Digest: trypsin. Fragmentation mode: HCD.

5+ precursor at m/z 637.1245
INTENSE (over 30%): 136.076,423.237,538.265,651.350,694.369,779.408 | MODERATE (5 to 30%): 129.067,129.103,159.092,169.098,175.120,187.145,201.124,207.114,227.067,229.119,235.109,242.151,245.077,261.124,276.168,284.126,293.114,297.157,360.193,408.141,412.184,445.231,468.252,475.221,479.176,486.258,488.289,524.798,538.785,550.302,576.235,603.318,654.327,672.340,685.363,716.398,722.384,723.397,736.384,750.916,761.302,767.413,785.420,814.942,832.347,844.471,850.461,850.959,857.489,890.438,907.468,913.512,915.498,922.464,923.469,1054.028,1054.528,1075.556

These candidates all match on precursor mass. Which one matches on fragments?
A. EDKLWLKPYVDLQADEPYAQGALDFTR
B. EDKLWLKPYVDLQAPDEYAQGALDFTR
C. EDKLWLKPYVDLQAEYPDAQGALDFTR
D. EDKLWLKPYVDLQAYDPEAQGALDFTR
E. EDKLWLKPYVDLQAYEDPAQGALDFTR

It's E: EDKLWLKPYVDLQAYEDPAQGALDFTR.

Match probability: 0.99
Peaks accounted for: internal GA at 129.067, imm. Y at 136.076, imm. W at 159.092, internal PA at 169.098, y1+ at 175.120, internal DL-CO at 201.124, internal AY-CO at 207.114, b2-H2O+ at 227.067, internal DL at 229.119, internal AY at 235.109, internal LQ at 242.151, b2+ at 245.077, y4-NH3++ at 261.124, y2+ at 276.168, internal DPA at 284.126, internal YE at 293.114, internal PAQ at 297.157, internal PYV at 360.193, internal YED at 408.141, internal DPAQ at 412.184, y3+ at 423.237, y8-H2O++ at 445.231, b4-H2O+ at 468.252, internal PYVD at 475.221, internal AYED at 479.176, b4+ at 486.258, internal KPYV at 488.289, y4+ at 538.265, y5+ at 651.350, b5-H2O+ at 654.327, b5+ at 672.340, b11-H2O++ at 685.363, b11++ at 694.369, y6+ at 722.384, b12++ at 750.916, b6-H2O+ at 767.413, y7+ at 779.408, b6+ at 785.420, b13++ at 814.942, b14++ at 850.461, b14++ 13C at 850.959, y8-NH3+ at 890.438, y8+ at 907.468, b7+ at 913.512, b17++ at 1054.028, b17++ 13C at 1054.528, y10+ at 1075.556